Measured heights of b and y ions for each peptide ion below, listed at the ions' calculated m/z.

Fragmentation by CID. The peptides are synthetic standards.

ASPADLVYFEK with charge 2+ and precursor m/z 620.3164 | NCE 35
- 256.129 [2] (b3+)
- 276.155 [4] (y2+)
- 327.166 [6] (b4+)
- 343.181 [1] (y5++)
- 423.224 [21] (y3+)
- 442.193 [6] (b5+)
- 457.237 [1] (y7++)
- 492.755 [2] (y8++)
- 541.282 [999] (y9++)
- 555.277 [18] (b6+)
- 584.798 [14] (y10++)
- 586.287 [49] (y4+)
- 654.346 [30] (b7+)
- 685.356 [26] (y5+)
- 798.440 [18] (y6+)
- 817.409 [18] (b8+)
- 913.467 [24] (y7+)
- 964.477 [7] (b9+)
- 984.504 [9] (y8+)
- 1081.556 [42] (y9+)
- 1093.520 [9] (b10+)
- 1168.589 [1] (y10+)

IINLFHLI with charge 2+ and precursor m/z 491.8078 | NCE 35
- 227.175 [310] (b2+)
- 245.186 [37] (y2+)
- 341.218 [135] (b3+)
- 369.719 [32] (b6++)
- 378.724 [40] (y6++)
- 382.245 [79] (y3+)
- 426.261 [104] (b7++)
- 435.266 [49] (y7++)
- 454.302 [157] (b4+)
- 529.313 [258] (y4+)
- 601.371 [29] (b5+)
- 642.397 [135] (y5+)
- 738.430 [57] (b6+)
- 756.440 [999] (y6+)
- 851.514 [32] (b7+)
- 869.524 [49] (y7+)

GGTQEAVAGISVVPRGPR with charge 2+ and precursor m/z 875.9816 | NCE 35
- 272.172 [47] (y2+)
- 329.193 [113] (y3+)
- 344.156 [24] (b4+)
- 473.199 [58] (b5+)
- 485.294 [51] (y4+)
- 519.314 [126] (y10++)
- 544.236 [87] (b6+)
- 554.833 [134] (y11++)
- 582.347 [385] (y5+)
- 604.367 [155] (y12++)
- 639.886 [923] (y13++)
- 643.305 [140] (b7+)
- 681.415 [139] (y6+)
- 704.407 [162] (y14++)
- 714.342 [140] (b8+)
- 740.399 [89] (b16++)
- 768.436 [362] (y15++)
- 771.363 [101] (b9+)
- 780.484 [162] (y7+)
- 818.960 [437] (y16++)
- 847.471 [622] (y17++)
- 867.516 [999] (y8+)
- 884.447 [56] (b10+)
- 971.479 [43] (b11+)
- 980.600 [88] (y9+)
- 1037.621 [380] (y10+)
- 1070.548 [86] (b12+)
- 1108.659 [420] (y11+)
- 1169.616 [59] (b13+)
- 1207.727 [163] (y12+)
- 1266.669 [19] (b14+)
- 1278.764 [165] (y13+)
- 1407.807 [49] (y14+)
- 1422.770 [200] (b15+)
- 1479.791 [77] (b16+)
- 1535.865 [16] (y15+)
- 1576.844 [134] (b17+)
- 1636.913 [4] (y16+)

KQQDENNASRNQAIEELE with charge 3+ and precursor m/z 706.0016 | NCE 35
- 261.145 [69] (y2+)
- 372.170 [32] (b6++)
- 385.219 [6] (b3+)
- 390.187 [30] (y3+)
- 464.710 [17] (b8++)
- 500.246 [9] (b4+)
- 508.226 [9] (b9++)
- 519.230 [144] (y4+)
- 551.280 [2] (y9++)
- 586.276 [9] (b10++)
- 594.796 [19] (y10++)
- 629.289 [4] (b5+)
- 630.315 [10] (y11++)
- 632.314 [81] (y5+)
- 643.298 [27] (b11++)
- 687.336 [37] (y12++)
- 742.845 [114] (b13++)
- 743.332 [114] (b6+)
- 744.358 [42] (y13++)
- 799.388 [702] (b14++)
- 831.409 [8] (y7+)
- 857.375 [7] (b7+)
- 863.909 [291] (b15++)
- 866.393 [18] (y15++)
- 928.412 [999] (b8+)
- 928.430 [999] (b16++)
- 945.452 [50] (y8+)
- 984.972 [719] (b17++)
- 994.451 [27] (y17++)
- 1015.444 [3] (b9+)
- 1101.553 [5] (y9+)
- 1171.545 [2] (b10+)
- 1188.585 [9] (y10+)
- 1285.588 [1] (b11+)

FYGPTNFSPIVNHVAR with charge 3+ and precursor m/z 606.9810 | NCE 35
- 173.116 [1] (y3++)
- 175.119 [1] (y1+)
- 241.645 [2] (y4++)
- 246.156 [6] (y2+)
- 298.667 [5] (y5++)
- 311.139 [119] (b2+)
- 345.224 [12] (y3+)
- 348.201 [9] (y6++)
- 368.160 [48] (b3+)
- 404.743 [4] (y7++)
- 453.269 [43] (y8++)
- 465.213 [3] (b4+)
- 482.283 [19] (y4+)
- 496.785 [91] (y9++)
- 566.261 [6] (b5+)
- 570.320 [62] (y10++)
- 596.326 [43] (y5+)
- 627.341 [54] (y11++)
- 677.865 [23] (y12++)
- 680.304 [12] (b6+)
- 695.395 [29] (y6+)
- 726.391 [140] (y13++)
- 737.859 [14] (b13++)
- 754.902 [999] (y14++)
- 787.394 [5] (b14++)
- 808.479 [8] (y7+)
- 822.912 [4] (b15++)
- 827.372 [16] (b7+)
- 836.434 [88] (y15++)
- 905.532 [53] (y8+)
- 914.404 [10] (b8+)
- 992.564 [23] (y9+)
- 1011.457 [2] (b9+)
- 1124.541 [6] (b10+)
- 1139.632 [5] (y10+)
- 1223.609 [1] (b11+)
- 1253.675 [1] (y11+)
- 1337.652 [1] (b12+)
- 1354.723 [1] (y12+)

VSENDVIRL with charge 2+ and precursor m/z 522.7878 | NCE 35
- 187.108 [136] (b2+)
- 288.203 [732] (y2+)
- 316.150 [26] (b3+)
- 365.216 [10] (y6++)
- 401.287 [571] (y3+)
- 429.738 [246] (y7++)
- 430.193 [246] (b4+)
- 457.241 [999] (b8++)
- 473.254 [240] (y8++)
- 500.355 [455] (y4+)
- 545.220 [148] (b5+)
- 615.382 [175] (y5+)
- 644.289 [107] (b6+)
- 729.425 [388] (y6+)
- 757.373 [181] (b7+)
- 858.468 [438] (y7+)
- 913.474 [54] (b8+)
- 945.500 [239] (y8+)

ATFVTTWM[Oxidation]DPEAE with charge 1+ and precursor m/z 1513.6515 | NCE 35
- 445.193 [70] (y4+)
- 520.277 [23] (b5+)
- 560.220 [92] (y5+)
- 621.324 [48] (b6+)
- 707.255 [215] (y6+)
- 807.404 [146] (b7+)
- 893.335 [485] (y7+)
- 954.439 [200] (b8+)
- 994.382 [359] (y8+)
- 1069.466 [913] (b9+)
- 1095.430 [329] (y9+)
- 1166.519 [45] (b10+)
- 1194.498 [140] (y10+)
- 1295.561 [296] (b11+)
- 1341.567 [117] (y11+)
- 1366.598 [999] (b12+)
- 1442.614 [3] (y12+)

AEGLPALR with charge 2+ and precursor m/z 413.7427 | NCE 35
- 175.119 [9] (y1+)
- 201.087 [195] (b2+)
- 228.650 [18] (y4++)
- 258.108 [67] (b3+)
- 285.192 [3] (y5++)
- 288.203 [7] (y2+)
- 313.703 [3] (y6++)
- 359.240 [10] (y3+)
- 371.193 [549] (b4+)
- 378.224 [20] (y7++)
- 456.293 [999] (y4+)
- 468.245 [6] (b5+)
- 539.282 [3] (b6+)
- 569.377 [22] (y5+)
- 626.398 [553] (y6+)
- 652.366 [10] (b7+)
- 755.441 [2] (y7+)

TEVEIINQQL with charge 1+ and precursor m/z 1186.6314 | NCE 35
- 330.166 [2] (b3+)
- 388.219 [21] (y3+)
- 459.209 [50] (b4+)
- 502.262 [188] (y4+)
- 572.293 [239] (b5+)
- 615.346 [223] (y5+)
- 685.377 [338] (b6+)
- 728.430 [128] (y6+)
- 799.420 [176] (b7+)
- 857.473 [88] (y7+)
- 927.478 [728] (b8+)
- 956.541 [118] (y8+)
- 1055.537 [999] (b9+)
- 1085.584 [1] (y9+)

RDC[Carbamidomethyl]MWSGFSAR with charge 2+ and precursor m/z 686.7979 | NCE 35
- 246.156 [50] (y2+)
- 269.143 [11] (y5++)
- 272.135 [358] (b2+)
- 333.188 [57] (y3+)
- 375.147 [36] (b5++)
- 432.166 [89] (b3+)
- 447.173 [39] (b7++)
- 471.219 [24] (y8++)
- 480.257 [72] (y4+)
- 520.707 [117] (b8++)
- 537.278 [212] (y5+)
- 551.234 [22] (y9++)
- 563.206 [230] (b4+)
- 564.224 [122] (b9++)
- 624.310 [392] (y6+)
- 749.286 [383] (b5+)
- 810.389 [374] (y7+)
- 836.318 [311] (b6+)
- 893.339 [337] (b7+)
- 941.430 [312] (y8+)
- 1040.408 [521] (b8+)
- 1101.460 [999] (y9+)
- 1127.440 [352] (b9+)
- 1198.477 [561] (b10+)
- 1216.487 [540] (y10+)

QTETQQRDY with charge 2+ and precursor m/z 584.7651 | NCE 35
- 182.081 [128] (y1+)
- 230.114 [226] (b2+)
- 297.108 [386] (y2+)
- 355.167 [43] (y5++)
- 359.156 [87] (b3+)
- 405.691 [184] (y6++)
- 436.715 [60] (b7++)
- 453.209 [999] (y3+)
- 460.204 [74] (b4+)
- 470.212 [132] (y7++)
- 494.228 [410] (b8++)
- 520.736 [59] (y8++)
- 581.268 [7] (y4+)
- 709.326 [609] (y5+)
- 716.321 [60] (b6+)
- 810.374 [511] (y6+)
- 872.422 [86] (b7+)
- 939.417 [295] (y7+)
- 987.449 [18] (b8+)
- 1040.464 [30] (y8+)

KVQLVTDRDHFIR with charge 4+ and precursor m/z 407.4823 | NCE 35
- 144.605 [1] (y2++)
- 175.119 [14] (y1+)
- 178.618 [2] (b3++)
- 191.448 [1] (y4+++)
- 218.139 [47] (y3++)
- 228.171 [22] (b2+)
- 235.160 [7] (b4++)
- 281.824 [55] (y6+++)
- 284.694 [15] (b5++)
- 286.669 [47] (y4++)
- 288.203 [51] (y2+)
- 314.191 [4] (b8+++)
- 320.167 [2] (y7+++)
- 335.218 [6] (b6++)
- 344.182 [4] (y5++)
- 353.849 [87] (y8+++)
- 356.229 [28] (b3+)
- 386.872 [48] (y9+++)
- 392.732 [78] (b7++)
- 398.219 [47] (b10+++)
- 422.233 [36] (y6++)
- 424.567 [17] (y10+++)
- 435.271 [79] (y3+)
- 447.242 [12] (b11+++)
- 467.253 [33] (y11+++)
- 469.313 [193] (b4+)
- 479.746 [66] (y7++)
- 500.276 [190] (y12+++)
- 528.296 [33] (b9++)
- 530.270 [999] (y8++)
- 568.382 [16] (b5+)
- 572.330 [23] (y4+)
- 579.804 [101] (y9++)
- 596.825 [71] (b10++)
- 636.346 [86] (y10++)
- 669.429 [2] (b6+)
- 670.359 [6] (b11++)
- 687.357 [1] (y5+)
- 700.376 [15] (y11++)
- 726.902 [1] (b12++)
- 784.456 [7] (b7+)
- 940.557 [1] (b8+)
- 1055.584 [1] (b9+)

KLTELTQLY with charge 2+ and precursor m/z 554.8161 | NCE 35
- 182.081 [379] (y1+)
- 242.186 [34] (b2+)
- 293.184 [4] (b5++)
- 295.165 [257] (y2+)
- 343.234 [109] (b3+)
- 407.737 [65] (b7++)
- 423.224 [137] (y3+)
- 464.279 [447] (b8++)
- 472.277 [127] (b4+)
- 524.271 [323] (y4+)
- 585.361 [398] (b5+)
- 637.356 [88] (y5+)
- 686.408 [233] (b6+)
- 766.398 [53] (y6+)
- 814.467 [506] (b7+)
- 867.446 [38] (y7+)
- 927.551 [999] (b8+)
- 980.530 [1] (y8+)